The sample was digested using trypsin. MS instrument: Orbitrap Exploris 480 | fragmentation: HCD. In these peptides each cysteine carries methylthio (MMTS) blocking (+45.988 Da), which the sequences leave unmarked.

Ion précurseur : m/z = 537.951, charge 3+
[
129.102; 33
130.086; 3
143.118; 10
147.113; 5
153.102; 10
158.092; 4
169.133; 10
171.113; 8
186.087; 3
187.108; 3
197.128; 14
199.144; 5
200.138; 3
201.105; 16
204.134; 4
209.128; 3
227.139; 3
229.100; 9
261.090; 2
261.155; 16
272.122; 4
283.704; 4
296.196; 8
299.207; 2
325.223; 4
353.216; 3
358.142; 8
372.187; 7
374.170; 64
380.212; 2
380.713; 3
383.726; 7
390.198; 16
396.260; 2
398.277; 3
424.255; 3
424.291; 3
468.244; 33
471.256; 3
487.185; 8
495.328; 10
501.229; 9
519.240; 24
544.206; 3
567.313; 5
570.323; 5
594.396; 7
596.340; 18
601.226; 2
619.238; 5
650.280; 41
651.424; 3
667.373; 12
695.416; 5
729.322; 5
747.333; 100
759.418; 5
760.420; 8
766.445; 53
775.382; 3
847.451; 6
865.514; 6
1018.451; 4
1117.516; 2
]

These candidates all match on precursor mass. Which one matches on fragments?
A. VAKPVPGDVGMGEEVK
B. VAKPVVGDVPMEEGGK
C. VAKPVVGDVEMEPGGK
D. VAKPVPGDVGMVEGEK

Choice B (VAKPVVGDVPMEEGGK). Ion matches (b and y): 6 for A, 19 for B, 16 for C and 6 for D.

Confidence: confident, 99%
Peak identities:
129.10: y1-18
130.09: y1-17
143.12: a2
147.11: y1
153.10: b2-18
169.13: internal PV-28
171.11: b2
187.11: y2-17
197.13: internal PV
199.14: internal VV
200.14: internal AK
201.11: internal PM-28
204.13: y2
229.10: internal PM
261.09: internal ME
261.16: y3
272.12: internal VGD
296.20: internal PVV
299.21: b3
325.22: internal KPV
353.22: internal PVVG
358.14: internal PME
372.19: y4-18
374.17: y7^2
383.73: b8^2
390.20: y4
396.26: b4
424.26: b9-18^2
424.29: internal KPVV
468.24: internal PVVGD
487.19: internal PMEE
495.33: b5
501.23: y5-18
519.24: y5
544.21: internal PMEEG
567.31: internal PVVGDV
594.40: b6
601.23: internal PMEEGG
650.28: y6
651.42: b7
729.32: y7-18
747.33: y7
766.45: b8
865.51: b9
1018.45: y10
1117.52: y11